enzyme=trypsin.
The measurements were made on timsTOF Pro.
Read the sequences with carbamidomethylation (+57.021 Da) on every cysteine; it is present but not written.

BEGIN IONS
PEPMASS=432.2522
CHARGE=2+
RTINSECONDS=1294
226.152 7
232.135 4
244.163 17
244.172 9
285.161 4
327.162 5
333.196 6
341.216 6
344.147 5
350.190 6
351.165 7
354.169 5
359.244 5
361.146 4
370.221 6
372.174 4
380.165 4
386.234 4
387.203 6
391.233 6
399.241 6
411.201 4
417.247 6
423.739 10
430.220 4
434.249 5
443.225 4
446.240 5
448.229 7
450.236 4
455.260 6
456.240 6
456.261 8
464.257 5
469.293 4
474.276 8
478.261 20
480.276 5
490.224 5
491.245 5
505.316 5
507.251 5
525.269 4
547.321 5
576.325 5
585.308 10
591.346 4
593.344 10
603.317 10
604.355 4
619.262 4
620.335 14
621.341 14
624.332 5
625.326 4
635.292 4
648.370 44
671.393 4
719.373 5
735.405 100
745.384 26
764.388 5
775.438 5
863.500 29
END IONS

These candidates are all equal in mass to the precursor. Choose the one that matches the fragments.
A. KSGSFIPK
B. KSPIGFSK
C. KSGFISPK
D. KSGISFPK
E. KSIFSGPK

D fits best.

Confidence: high
Assignments: 244.163 y2, 391.233 y3, 478.261 y4, 591.346 y5, 648.370 y6, 735.405 y7, 386.234 b4, 620.335 b6, 226.152 y2-H2O, 455.260 b5-H2O, 456.240 b5-NH3, 603.317 b6-NH3, 350.190 b7-H2O^2, 423.739 p-NH3^2